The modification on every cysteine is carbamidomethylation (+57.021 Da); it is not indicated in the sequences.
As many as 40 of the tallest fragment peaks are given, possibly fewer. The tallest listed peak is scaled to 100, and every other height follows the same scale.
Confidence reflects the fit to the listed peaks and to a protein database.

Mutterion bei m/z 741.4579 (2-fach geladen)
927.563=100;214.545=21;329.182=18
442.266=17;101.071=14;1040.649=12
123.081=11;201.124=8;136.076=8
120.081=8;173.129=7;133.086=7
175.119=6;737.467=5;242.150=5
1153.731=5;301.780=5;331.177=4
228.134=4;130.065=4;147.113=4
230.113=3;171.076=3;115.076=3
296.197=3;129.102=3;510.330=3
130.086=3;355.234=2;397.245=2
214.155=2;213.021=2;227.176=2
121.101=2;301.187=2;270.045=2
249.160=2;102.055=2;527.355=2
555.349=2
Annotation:
175.119,y1 +R
927.563,y9
1040.649,y10 +L
1153.731,y11 +L
201.124,b2 +SL
329.182,b3 +Q
442.266,b4 +L
555.349,b5 +L
173.129,a2
301.187,a3
527.355,a5
214.155,internal LQ-28
227.176,internal LL
242.150,internal LQ
355.234,internal LQL
397.245,internal LPSV
101.071,Q immonium
Sequences that fit:
1. SLQLLPSVLTAALR | 90%
Modifications: none; Formula: C67H120N18O19; Mass error: +2.4 ppm; Matched intensity: 66%; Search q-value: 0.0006

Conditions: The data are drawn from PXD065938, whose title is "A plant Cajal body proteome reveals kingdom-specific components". The sample analysed here came from Nicotiana benthamiana. The study isolates plant Cajal bodies from Nicotiana benthamiana leaves by fluorescence-activated nuclei and particle sorting of coilin-GFP-labelled particles and profiles them by label-free proteomics against nuclear input and negative-control samples. TurboID proximity labelling with Cajal body proteins as baits, against free TurboID, complements the isolated proteome. The deposited runs are search-engine peak list partitions, each pooling spectra from all samples of one experiment. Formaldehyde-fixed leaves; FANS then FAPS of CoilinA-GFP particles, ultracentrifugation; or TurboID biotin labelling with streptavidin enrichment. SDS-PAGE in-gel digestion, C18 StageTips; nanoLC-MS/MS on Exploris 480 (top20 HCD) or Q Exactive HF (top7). Sample details: material: leaf; extract: streptavidin-enriched biotinylated proteins; treatment: biotin labelling; method: Q Exactive HF, top7; pooled peak list. The protease used was trypsin. These are deconvoluted peaks, so an ion of higher charge, the precursor included, can appear at its 1+ m/z.